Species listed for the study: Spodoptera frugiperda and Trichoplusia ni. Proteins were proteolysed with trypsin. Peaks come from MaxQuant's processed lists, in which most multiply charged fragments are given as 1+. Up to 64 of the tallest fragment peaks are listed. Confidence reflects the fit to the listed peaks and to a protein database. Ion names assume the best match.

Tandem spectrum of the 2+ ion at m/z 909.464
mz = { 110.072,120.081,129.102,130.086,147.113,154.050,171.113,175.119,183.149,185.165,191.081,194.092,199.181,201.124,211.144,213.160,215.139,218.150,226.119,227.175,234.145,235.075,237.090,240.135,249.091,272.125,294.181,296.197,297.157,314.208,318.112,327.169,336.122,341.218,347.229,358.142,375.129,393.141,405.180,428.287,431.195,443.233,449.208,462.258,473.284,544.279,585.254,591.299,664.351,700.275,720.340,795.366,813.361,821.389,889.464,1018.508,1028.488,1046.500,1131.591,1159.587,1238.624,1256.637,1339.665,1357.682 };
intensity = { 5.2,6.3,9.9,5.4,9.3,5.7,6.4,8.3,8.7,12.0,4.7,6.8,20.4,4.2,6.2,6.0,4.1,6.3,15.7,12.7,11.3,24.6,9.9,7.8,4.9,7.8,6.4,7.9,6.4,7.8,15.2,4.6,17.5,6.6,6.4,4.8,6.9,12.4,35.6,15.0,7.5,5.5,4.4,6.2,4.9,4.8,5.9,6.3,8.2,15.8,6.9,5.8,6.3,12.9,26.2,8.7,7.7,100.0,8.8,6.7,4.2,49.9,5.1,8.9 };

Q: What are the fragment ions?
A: 147.113 -> y1 +K, 234.145 -> y2 +S, 347.229 -> y3 +L, 462.258 -> y4 +D, 591.299 -> y5 +E, 720.340 -> y6 +E, 821.389 -> y7 +T, 1046.500 -> y9 +PQ, 1159.587 -> y10 +L, 1256.637 -> y11 +P, 1357.682 -> y12 +T, 227.175 -> b2 +LL, 314.208 -> b3 +S, 129.102 -> y1-H2O, 130.086 -> y1-NH3, 1028.488 -> y9-H2O, 1238.624 -> y11-H2O, 296.197 -> b3-H2O, 443.233 -> b4-H2O, 544.279 -> b5-H2O, 199.181 -> a2, 183.149 -> internal PL-CO, 201.124 -> internal LS, 211.144 -> internal PL, 226.119 -> internal PQ, 235.075 -> internal SM(ox), 249.091 -> internal M(ox)T, 318.112 -> internal SM(ox)T-H2O, 327.169 -> internal PQT, 336.122 -> internal SM(ox)T, 449.208 -> internal LSM(ox)T, 585.254 -> internal PQTEE, 700.275 -> internal PQTEED

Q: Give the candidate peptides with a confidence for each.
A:
1. LLSM(ox)TPLPQTEEDLSK (prob. 99%)

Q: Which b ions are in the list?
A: b2 and b3.

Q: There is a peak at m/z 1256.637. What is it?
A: Peak m/z 1256.637 -> y11: the last 11 residues (PLPQTEEDLSK), charge 1+.

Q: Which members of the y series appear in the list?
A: y1, y2, y3, y4, y5, y6, y7, y9, y10, y11 and y12.

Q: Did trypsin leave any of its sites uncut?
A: Count: 0.